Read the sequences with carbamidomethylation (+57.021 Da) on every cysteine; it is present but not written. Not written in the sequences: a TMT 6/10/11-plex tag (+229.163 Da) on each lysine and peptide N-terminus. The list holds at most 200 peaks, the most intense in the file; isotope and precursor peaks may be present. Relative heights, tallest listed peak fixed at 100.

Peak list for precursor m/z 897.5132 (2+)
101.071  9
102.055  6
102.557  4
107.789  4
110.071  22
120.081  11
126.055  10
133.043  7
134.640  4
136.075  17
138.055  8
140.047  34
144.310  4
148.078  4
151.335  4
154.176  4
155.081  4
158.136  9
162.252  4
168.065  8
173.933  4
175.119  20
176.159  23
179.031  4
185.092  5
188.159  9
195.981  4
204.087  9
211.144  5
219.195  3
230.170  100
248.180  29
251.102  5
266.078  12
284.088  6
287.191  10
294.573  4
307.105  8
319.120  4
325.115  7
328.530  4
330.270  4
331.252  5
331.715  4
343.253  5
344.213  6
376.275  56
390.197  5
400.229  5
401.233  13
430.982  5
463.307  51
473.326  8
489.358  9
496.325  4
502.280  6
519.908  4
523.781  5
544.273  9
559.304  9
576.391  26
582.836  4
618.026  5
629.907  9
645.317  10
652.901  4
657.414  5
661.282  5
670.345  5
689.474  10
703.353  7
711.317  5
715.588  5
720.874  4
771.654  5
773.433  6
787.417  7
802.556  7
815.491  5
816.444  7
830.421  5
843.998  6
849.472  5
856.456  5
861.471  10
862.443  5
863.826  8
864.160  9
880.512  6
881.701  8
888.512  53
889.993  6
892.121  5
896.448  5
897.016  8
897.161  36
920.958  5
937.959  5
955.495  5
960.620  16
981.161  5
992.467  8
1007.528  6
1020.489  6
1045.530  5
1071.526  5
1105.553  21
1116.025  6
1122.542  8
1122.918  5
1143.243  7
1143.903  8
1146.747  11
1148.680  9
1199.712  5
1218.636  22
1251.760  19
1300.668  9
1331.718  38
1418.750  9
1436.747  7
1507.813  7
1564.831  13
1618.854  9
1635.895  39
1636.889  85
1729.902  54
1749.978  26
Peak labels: tag ion (230.170), y(1)+ (376.275), p-H2O++ (888.512), y(2)+ (463.307), b(13)+ (1331.718), y(3)+ (576.391), b(12)+ (1218.636), b(11)+ (1105.553), y(7)+ (960.620), b(3)+ (401.233), y(4)+ (689.474), b(1)+ (287.191), y(9)+ (1148.680), b(14)+ (1418.750), b(5)+ (559.304), b(10)+ (992.467), b(7)+ (703.353), y(5)+ (802.556), y(14)+ (1507.813), b(4)+ (502.280), b(2)+ (344.213)
Assignment: GGGTGSGMGTLLISK
Assignment confidence: 99%
Alternative assignments: none in contention
Explained intensity: 33%
Observed mass: 1793.012 Da
Order not fixed by the main ion series: G9-T10

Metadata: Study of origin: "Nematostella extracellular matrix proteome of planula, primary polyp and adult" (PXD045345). The sample originates from Nematostella vectensis. Sample conditions: material: decellularized mesoglea (extracellular matrix). Protein digestion was performed with trypsin. Acquisition instrument: Q Exactive.